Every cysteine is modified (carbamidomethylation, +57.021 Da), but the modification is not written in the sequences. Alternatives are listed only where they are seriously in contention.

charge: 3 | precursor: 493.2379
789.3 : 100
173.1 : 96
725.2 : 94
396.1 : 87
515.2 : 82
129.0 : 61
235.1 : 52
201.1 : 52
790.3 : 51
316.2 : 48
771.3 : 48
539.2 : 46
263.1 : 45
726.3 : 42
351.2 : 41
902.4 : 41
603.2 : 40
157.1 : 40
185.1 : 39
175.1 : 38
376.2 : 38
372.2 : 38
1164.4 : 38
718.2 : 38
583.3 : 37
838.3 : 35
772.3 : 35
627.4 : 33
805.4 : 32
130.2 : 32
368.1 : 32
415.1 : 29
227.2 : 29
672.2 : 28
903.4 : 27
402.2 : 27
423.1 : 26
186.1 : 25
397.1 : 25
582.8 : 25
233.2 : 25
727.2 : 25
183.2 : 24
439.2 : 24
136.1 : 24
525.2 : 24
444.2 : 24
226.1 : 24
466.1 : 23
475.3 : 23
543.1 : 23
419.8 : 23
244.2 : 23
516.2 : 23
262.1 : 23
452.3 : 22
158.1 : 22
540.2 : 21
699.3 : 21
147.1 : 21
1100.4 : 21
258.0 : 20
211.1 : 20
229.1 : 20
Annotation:
147.1 y1 +K
351.2 y3 +M(+15.99)G
466.1 y4 +D
603.2 y5 +H
718.2 y6 +D
789.3 y7 +A
902.4 y8 +I
525.2 y9++ +F
1164.4 y10 +D
583.3 y10++
201.1 b2 +LS
129.0 y1-H2O
183.2 b2-H2O
173.1 a2
790.3 y7 isotope
903.4 y8 isotope
Sequence: LSIDFIADHDM(+15.99)GK - 0.99
PTMs: oxidation on M11 | Elemental formula: C64H100N16O22S | Intensity explained: 31% | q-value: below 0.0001 | Protein: Lipase, class 3 (Tery_1685, Q114W8) | Position in protein: 252-264 | Neutral mass: 1476.692 Da | Order not shown by the fragments: L1-S2, M11-G12

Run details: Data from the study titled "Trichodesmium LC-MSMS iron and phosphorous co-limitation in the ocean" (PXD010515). The sample is from Trichodesmium erythraeum IMS101. Protease: trypsin. Instrument = Orbitrap Fusion. The fragment scans are low resolution (about ±0.5 m/z).